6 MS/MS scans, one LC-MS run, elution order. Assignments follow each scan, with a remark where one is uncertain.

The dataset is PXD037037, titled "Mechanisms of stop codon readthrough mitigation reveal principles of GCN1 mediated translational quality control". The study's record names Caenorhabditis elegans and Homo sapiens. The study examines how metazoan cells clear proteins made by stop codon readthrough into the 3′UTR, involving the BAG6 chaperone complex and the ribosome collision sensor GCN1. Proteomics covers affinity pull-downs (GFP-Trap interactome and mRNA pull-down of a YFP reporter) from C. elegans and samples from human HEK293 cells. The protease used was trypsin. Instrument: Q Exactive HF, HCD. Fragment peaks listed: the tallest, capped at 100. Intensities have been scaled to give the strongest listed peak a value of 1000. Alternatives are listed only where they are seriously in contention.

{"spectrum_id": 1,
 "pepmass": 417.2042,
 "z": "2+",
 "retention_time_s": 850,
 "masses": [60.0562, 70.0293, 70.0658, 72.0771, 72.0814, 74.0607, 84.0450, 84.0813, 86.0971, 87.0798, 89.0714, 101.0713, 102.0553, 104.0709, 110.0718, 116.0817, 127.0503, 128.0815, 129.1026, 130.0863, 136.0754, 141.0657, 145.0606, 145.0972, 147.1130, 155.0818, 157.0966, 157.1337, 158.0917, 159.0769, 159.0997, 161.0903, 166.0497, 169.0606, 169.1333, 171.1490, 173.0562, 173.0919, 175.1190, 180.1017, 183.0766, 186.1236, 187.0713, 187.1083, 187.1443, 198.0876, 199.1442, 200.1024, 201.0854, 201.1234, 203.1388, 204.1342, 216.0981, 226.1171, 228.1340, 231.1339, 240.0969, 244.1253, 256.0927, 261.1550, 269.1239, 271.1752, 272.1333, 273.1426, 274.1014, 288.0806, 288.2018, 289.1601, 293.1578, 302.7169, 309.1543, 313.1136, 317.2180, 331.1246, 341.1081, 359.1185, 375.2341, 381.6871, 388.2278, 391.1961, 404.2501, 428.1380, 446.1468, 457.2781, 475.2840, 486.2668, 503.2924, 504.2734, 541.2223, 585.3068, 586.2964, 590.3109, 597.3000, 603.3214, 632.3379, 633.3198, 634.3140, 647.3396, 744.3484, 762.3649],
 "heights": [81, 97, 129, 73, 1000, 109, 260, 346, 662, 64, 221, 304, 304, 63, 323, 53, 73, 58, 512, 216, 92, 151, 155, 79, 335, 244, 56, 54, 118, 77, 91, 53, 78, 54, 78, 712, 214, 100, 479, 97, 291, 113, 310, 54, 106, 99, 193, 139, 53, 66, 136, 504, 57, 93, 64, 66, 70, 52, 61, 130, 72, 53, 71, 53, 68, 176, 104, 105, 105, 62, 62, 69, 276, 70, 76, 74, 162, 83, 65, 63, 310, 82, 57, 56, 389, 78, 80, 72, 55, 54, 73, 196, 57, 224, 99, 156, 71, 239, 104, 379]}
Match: AN[+0.9840]GDASLGK - 0.99
Source protein: Fructose-bisphosphate aldolase 2 (aldo-2, P46563) | Stretches of unproven order: none
What each peak is:
147.1130: y1
204.1342: y2
317.2180: y3
404.2501: y4
475.2840: y5
590.3109: y6
647.3396: y7
762.3649: y8
381.6871: y8^2
187.0713: b2
359.1185: b4
129.1026: y1-H2O
130.0863: y1-NH3
186.1236: y2-H2O
187.1083: y2-NH3
457.2781: y5-H2O
744.3484: y8-H2O
169.0606: b2-H2O
341.1081: b4-H2O
159.0769: a2
216.0981: a3
331.1246: a4
256.0927: internal DAS-H2O
274.1014: internal DAS
288.0806: internal N[+0.9840]GD
84.0813: Imm-K-NH3
86.0971: Imm-L/I

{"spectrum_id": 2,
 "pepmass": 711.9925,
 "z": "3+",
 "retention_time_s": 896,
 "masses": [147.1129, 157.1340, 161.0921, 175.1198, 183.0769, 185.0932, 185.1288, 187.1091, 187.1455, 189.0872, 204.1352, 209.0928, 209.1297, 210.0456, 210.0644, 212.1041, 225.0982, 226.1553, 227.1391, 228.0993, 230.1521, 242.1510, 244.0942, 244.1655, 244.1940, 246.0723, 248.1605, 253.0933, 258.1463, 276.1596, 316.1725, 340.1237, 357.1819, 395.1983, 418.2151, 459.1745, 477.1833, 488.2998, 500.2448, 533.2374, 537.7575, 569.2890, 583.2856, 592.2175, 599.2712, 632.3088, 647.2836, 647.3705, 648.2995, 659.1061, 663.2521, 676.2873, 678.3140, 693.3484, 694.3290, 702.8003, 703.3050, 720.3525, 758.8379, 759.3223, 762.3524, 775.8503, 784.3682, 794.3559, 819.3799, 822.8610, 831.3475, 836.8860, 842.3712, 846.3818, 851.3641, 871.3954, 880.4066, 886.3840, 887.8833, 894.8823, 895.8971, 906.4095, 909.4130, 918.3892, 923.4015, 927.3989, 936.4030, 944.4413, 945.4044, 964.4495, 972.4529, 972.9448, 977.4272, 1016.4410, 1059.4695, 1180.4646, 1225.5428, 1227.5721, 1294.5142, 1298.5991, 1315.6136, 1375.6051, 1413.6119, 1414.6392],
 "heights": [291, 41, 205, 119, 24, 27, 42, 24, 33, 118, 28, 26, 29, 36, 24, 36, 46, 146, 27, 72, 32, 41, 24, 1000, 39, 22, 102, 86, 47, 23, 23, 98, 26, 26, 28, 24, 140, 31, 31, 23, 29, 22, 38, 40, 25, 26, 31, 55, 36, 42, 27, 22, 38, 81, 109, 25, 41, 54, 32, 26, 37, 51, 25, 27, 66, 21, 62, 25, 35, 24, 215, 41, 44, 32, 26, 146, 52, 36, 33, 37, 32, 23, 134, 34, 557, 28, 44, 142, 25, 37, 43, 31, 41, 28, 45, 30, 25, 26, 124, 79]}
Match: TSGGASPREESPAADHSHDPK isolated at M+1 - 0.99
Source protein: J domain-containing protein (dnj-14, E5QCE7) | Stretches of unproven order: G4-A5, P7-E10, S17-H18
What each peak is:
147.1129: y1
244.1655: y2
583.2856: y5
720.3525: y6
906.4095: y8
977.4272: y9
537.7575: y10^2
836.8860: y15^2
880.4066: y16^2
944.4413: y18^2
972.9448: y19^2
1016.4410: y20^2
189.0872: b2
972.4529: b10
1059.4695: b11
1227.5721: b13
1298.5991: b14
1413.6119: b15
775.8503: b16^2
887.8833: b18^2
945.4044: b19^2
226.1553: y2-H2O
227.1391: y2-NH3
703.3050: y6-NH3
871.3954: y16-H2O^2
228.0993: b3-H2O
936.4030: b19-H2O^2
161.0921: a2
185.0932: internal SP
225.0982: internal HS
253.0933: internal DH
340.1237: internal DHS
477.1833: internal DHSH

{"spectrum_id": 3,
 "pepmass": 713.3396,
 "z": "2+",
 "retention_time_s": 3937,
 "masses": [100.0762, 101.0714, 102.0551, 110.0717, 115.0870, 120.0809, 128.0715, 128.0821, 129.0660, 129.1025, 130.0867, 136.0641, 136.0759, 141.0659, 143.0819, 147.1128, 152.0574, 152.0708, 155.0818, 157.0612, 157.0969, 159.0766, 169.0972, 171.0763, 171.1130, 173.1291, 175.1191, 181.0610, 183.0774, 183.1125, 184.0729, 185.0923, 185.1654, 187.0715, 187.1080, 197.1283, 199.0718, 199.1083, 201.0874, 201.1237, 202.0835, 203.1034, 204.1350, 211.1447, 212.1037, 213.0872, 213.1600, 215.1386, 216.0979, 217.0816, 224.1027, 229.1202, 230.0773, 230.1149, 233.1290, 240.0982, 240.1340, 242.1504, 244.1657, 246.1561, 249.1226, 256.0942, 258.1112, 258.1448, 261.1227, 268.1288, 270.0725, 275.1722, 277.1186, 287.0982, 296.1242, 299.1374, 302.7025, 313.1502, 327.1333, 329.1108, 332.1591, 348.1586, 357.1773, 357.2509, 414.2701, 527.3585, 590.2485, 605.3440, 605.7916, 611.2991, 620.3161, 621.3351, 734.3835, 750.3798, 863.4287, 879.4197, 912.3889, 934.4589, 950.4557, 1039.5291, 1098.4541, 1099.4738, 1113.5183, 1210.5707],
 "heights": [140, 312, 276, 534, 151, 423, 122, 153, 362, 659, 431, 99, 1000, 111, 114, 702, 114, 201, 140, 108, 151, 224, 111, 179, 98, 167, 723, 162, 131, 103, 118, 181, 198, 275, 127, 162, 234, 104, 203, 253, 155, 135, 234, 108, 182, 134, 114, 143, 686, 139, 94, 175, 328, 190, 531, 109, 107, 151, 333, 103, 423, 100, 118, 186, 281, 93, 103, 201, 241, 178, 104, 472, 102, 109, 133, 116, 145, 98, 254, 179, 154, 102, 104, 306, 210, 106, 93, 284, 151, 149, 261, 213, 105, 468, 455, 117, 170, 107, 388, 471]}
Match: TNPYAEEP[+15.9949]VYAR - 0.70; something else - 0.30
What each peak is:
175.1191: y1
246.1561: y2
621.3351: y5
750.3798: y6
879.4197: y7
950.4557: y8
1113.5183: y9
1210.5707: y10
605.7916: y10^2
216.0979: b2
313.1502: b3
199.0718: b2-NH3
296.1242: b3-NH3
332.1591: internal PYA
590.2485: internal PYAEE
102.0551: Imm-E
136.0759: Imm-Y

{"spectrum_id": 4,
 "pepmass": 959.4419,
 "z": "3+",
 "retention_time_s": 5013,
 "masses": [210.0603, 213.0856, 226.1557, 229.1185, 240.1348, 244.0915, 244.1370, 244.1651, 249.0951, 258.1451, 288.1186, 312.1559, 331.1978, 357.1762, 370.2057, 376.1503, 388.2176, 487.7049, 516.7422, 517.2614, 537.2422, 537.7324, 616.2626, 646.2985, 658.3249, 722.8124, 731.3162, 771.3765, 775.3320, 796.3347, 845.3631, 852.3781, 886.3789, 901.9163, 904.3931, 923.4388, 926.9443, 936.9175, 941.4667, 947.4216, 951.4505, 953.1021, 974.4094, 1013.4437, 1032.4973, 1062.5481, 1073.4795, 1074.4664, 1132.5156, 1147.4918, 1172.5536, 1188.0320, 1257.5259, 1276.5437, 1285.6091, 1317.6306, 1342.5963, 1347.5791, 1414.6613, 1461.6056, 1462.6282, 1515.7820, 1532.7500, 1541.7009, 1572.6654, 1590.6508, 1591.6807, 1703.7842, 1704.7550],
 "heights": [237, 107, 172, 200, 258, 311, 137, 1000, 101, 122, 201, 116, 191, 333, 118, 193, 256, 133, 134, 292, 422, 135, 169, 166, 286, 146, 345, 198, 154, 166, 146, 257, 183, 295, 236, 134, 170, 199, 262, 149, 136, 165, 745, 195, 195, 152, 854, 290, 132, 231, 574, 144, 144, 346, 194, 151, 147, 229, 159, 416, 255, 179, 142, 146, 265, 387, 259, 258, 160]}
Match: KENEDASAEVVIENAEDKEEEEGSPK isolated at M+1 - 0.99
Source protein: Protein phosphatase ppm-1.G (ppm-1.G, P49595) | Stretches of unproven order: K1-E2, N3-E4, A6-A8, P25-K26
What each peak is:
244.1651: y2
331.1978: y3
388.2176: y4
517.2614: y5
646.2985: y6
775.3320: y7
904.3931: y8
1032.4973: y9
516.7422: y9^2
1147.4918: y10
1276.5437: y11
1347.5791: y12
1461.6056: y13
731.3162: y13^2
1590.6508: y14
1703.7842: y15
852.3781: y15^2
901.9163: y16^2
951.4505: y17^2
1188.0320: y22^2
258.1451: b2
616.2626: b5
845.3631: b8
974.4094: b9
487.7049: b9^2
1073.4795: b10
537.2422: b10^2
1172.5536: b11
1285.6091: b12
1414.6613: b13
226.1557: y2-H2O
370.2057: y4-H2O
886.3789: y8-H2O
722.8124: y13-NH3^2
1572.6654: y14-H2O
240.1348: b2-H2O
953.1021: precursor-H2O^3
229.1185: internal EV
244.0915: internal EN
288.1186: internal SAE
357.1762: internal IEN

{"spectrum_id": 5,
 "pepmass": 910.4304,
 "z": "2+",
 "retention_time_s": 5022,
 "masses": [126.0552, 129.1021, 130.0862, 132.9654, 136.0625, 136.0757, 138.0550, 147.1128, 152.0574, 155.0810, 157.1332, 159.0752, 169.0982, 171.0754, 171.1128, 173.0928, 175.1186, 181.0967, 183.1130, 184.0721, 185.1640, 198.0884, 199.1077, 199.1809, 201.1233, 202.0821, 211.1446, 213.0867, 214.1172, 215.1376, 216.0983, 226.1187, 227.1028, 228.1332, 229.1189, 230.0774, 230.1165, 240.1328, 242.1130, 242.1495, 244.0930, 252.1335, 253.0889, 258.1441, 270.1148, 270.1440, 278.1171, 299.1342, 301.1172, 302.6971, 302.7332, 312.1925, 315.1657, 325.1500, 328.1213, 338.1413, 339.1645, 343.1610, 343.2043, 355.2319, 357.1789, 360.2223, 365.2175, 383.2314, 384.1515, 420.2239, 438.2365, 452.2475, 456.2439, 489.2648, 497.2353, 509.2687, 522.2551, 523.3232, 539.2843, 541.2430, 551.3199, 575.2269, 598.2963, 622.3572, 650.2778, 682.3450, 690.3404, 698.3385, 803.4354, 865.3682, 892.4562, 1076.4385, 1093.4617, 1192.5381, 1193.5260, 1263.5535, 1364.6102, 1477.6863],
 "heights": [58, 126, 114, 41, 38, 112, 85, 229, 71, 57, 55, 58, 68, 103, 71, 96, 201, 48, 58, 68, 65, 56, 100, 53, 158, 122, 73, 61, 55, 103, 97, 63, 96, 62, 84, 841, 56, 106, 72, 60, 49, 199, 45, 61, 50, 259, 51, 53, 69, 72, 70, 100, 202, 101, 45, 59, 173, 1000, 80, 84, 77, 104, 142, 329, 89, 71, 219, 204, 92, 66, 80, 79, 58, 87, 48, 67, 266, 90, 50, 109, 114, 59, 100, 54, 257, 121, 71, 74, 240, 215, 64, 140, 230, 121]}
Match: NDIITAVNNTN[+0.9840]C[+57.0215]ENVK - 0.50; NDIITAVNNTNC[+57.0215]EN[+0.9840]VK - 0.25; something else - 0.25
The doubt is over which residue is modified.
What each peak is (best match):
147.1128: y1
360.2223: y3
489.2648: y4
865.3682: y7
1093.4617: y9
1192.5381: y10
1263.5535: y11
1364.6102: y12
1477.6863: y13
230.0774: b2
343.1610: b3
456.2439: b4
129.1021: y1-H2O
130.0862: y1-NH3
1076.4385: y9-NH3
325.1500: b3-H2O
438.2365: b4-H2O
539.2843: b5-H2O
202.0821: a2
315.1657: a3

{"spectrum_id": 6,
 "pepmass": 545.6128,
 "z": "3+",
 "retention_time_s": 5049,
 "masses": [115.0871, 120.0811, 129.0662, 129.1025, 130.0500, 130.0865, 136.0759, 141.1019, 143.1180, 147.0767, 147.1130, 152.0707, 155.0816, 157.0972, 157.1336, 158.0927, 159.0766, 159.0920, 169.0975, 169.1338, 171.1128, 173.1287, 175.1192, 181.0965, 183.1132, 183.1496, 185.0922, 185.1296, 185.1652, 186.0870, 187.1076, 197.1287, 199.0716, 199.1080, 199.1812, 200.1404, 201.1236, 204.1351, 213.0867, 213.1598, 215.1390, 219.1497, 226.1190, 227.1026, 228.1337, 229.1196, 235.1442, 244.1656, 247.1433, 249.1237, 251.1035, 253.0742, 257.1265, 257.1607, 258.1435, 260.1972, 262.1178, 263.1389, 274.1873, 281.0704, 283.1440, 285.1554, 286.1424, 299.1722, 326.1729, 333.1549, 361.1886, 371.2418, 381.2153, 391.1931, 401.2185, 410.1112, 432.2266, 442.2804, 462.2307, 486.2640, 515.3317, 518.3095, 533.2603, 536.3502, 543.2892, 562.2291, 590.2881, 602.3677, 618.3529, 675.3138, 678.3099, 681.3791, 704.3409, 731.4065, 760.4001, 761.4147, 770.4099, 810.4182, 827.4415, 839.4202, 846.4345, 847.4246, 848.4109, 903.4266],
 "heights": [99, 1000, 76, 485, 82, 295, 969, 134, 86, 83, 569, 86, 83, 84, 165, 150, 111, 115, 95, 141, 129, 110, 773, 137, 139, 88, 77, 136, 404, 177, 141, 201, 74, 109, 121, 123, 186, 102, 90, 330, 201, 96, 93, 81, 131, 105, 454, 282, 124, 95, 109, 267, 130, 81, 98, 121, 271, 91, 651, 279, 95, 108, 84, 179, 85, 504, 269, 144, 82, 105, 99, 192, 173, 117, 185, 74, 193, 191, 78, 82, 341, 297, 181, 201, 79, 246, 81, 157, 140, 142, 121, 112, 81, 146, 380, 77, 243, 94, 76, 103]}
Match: REM[+15.9949]ELIDESGALVR isolated at M+1 - 0.99
Source protein: Probable replication factor A 73 kDa subunit (rpa-1, Q19537) | Stretches of unproven order: R1-M3, G10-L12
What each peak is:
175.1192: y1
274.1873: y2
515.3317: y5
602.3677: y6
731.4065: y7
846.4345: y8
401.2185: y11^3
562.2291: b4
675.3138: b5
903.4266: b7
158.0927: y1-NH3
257.1607: y2-NH3